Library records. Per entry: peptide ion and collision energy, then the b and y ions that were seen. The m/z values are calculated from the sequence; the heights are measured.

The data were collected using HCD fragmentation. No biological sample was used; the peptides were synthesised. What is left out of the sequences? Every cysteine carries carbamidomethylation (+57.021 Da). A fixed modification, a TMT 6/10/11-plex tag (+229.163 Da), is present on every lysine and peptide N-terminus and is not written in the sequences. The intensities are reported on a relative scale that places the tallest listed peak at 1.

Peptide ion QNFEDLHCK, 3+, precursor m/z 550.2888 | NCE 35
120.081: 0.08 (imm F)
337.186: 0.49 (y3++)
358.229: 0.09 (b1)
376.276: 0.28 (y1)
393.728: 0.17 (y4++)
451.242: 0.03 (y5++)
472.272: 0.16 (b2)
536.306: 1.00 (y2)
557.280: 0.05 (b7++)
619.340: 0.10 (b3)
637.295: 0.02 (b8++)
646.319: 0.05 (y8++)
673.365: 0.20 (y3)
748.383: 0.10 (b4)
786.449: 0.02 (y4)
863.410: 0.72 (b5)
901.476: 0.02 (y5)
976.494: 0.19 (b6)
1030.519: 0.01 (y6)

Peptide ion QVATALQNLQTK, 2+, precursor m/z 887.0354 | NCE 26
358.229: 1.00 (b1)
376.276: 0.53 (y1)
457.297: 0.86 (b2)
477.323: 0.60 (y2)
528.334: 0.70 (b3)
605.382: 0.47 (y3)
629.382: 0.49 (b4)
700.419: 0.60 (b5)
708.425: 0.02 (y11++)
718.466: 0.25 (y4)
813.503: 0.52 (b6)
832.509: 0.46 (y5)
941.562: 0.37 (b7)
960.568: 0.46 (y6)
1055.605: 0.21 (b8)
1073.652: 0.38 (y7)
1144.689: 0.32 (y8)
1168.689: 0.24 (b9)
1245.736: 0.36 (y9)
1296.747: 0.18 (b10)
1316.774: 0.50 (y10)
1397.795: 0.12 (b11)
1415.842: 0.35 (y11)

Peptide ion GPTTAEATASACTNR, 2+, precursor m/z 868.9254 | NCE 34
175.119: 0.85 (y1)
287.192: 1.00 (b1)
289.162: 0.16 (y2)
384.244: 0.08 (b2)
390.210: 0.16 (y3)
485.292: 0.34 (b3)
550.240: 0.12 (y4)
586.340: 0.50 (b4)
621.277: 0.17 (y5)
657.377: 0.45 (b5)
708.309: 0.21 (y6)
725.833: 0.03 (y14++)
779.346: 0.28 (y7)
786.419: 0.92 (b6)
857.457: 0.55 (b7)
880.394: 0.31 (y8)
951.431: 0.81 (y9)
958.504: 0.41 (b8)
1029.541: 0.32 (b9)
1080.474: 0.41 (y10)
1116.573: 0.31 (b10)
1151.511: 0.50 (y11)
1187.611: 0.17 (b11)
1252.559: 0.34 (y12)
1347.641: 0.09 (b12)
1353.606: 0.14 (y13)
1448.689: 0.03 (b13)
1450.659: 0.46 (y14)
1562.732: 0.33 (b14)

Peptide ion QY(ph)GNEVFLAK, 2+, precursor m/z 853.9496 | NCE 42
358.229: 0.96 (b1)
376.276: 1.00 (y1)
447.313: 0.92 (y2)
560.397: 0.52 (y3)
601.258: 0.31 (b2)
658.280: 0.18 (b3)
707.465: 0.57 (y4)
772.323: 0.42 (b4)
806.534: 0.19 (y5)
901.365: 0.70 (b5)
935.576: 0.06 (y6)
1000.434: 0.46 (b6)
1106.641: 0.08 (y8)
1147.502: 0.29 (b7)
1260.586: 0.13 (b8)
1331.623: 0.08 (b9)
1349.670: 0.07 (y9)